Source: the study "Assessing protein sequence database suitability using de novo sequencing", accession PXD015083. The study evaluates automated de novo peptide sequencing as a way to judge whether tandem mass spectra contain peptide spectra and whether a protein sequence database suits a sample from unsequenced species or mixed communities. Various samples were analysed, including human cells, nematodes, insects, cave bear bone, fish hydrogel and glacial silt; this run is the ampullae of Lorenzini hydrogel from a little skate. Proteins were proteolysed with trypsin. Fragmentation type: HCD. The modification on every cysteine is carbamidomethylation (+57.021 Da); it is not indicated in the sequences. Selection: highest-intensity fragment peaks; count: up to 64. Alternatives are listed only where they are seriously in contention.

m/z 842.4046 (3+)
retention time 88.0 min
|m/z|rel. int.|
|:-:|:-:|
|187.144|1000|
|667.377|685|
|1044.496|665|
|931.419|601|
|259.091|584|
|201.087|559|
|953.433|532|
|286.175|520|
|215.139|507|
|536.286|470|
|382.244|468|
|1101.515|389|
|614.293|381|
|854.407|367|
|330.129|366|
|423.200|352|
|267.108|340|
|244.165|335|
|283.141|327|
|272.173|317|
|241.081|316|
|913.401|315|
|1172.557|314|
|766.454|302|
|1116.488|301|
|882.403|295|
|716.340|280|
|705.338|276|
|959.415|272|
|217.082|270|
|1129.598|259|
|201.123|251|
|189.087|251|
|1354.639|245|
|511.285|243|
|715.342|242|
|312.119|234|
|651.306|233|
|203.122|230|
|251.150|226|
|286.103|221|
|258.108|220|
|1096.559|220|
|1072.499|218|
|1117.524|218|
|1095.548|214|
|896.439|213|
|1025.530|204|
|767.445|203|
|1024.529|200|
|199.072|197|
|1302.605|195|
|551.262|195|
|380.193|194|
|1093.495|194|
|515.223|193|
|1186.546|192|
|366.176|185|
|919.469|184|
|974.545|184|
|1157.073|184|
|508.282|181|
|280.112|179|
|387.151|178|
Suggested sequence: TFEHVTSEIGAEEAEEVGVEHLL (confidence 99%)
Calculated mass: 2524.1969 Da; Mass error: -2.0 ppm; Intensity explained: 40%; Precursor neutral mass: 2524.192 Da
Fragment annotation: GAE internal (258.11) | AEE-H2O internal (312.12) | AEE internal (330.13) | EHV internal (366.18) | EHL internal (380.19) | y3 (382.24) | GAEE internal (387.15) | GVEH internal (423.20) | y4 (511.29) | b4 (515.22) | b10²⁺ (551.26) | b5 (614.29) | b12²⁺ (651.31) | y6 (667.38) | b6 (715.34) | y7 (766.45) | b8-H2O (913.40) | b8 (931.42) | y9 (1024.53) | y9 isotope (1025.53) | b9 (1044.50) | b20²⁺ (1072.50) | y10 (1095.55) | y10 isotope (1096.56) | b10 (1101.52) | b11 (1172.56)